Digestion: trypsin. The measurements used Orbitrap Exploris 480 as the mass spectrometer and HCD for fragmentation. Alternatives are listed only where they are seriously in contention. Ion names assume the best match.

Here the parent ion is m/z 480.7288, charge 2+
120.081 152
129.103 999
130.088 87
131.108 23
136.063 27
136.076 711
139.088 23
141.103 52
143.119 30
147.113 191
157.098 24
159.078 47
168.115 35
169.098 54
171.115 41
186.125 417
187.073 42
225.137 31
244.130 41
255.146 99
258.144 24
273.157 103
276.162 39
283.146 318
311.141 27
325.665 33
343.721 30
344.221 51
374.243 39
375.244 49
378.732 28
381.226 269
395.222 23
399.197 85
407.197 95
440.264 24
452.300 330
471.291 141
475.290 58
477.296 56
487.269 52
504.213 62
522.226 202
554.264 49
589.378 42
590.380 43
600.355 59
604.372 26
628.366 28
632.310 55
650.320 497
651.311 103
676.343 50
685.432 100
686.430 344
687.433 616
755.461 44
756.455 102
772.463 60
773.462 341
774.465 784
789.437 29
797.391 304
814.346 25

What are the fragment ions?
147.113 [y1 +K] | 407.197 [y3 +ME] | 522.226 [y4 +D] | 650.320 [y5 +K] | 325.665 [y5^2] | 797.391 [y6 +F] | 399.197 [y6^2] | 311.141 [b2 +YF] | 554.264 [b4 +KD] | 814.346 [b6 +ME] | 129.103 [y1-H2O] | 130.088 [y1-NH3] | 258.144 [y2-H2O] | 504.213 [y4-H2O] | 632.310 [y5-H2O] | 283.146 [a2] | 120.081 [imm(F)] | 136.076 [imm(Y)]

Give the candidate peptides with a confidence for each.
YFKDMEK
Confidence: 99%

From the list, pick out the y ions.
y1, y3, y4, y5 and y6.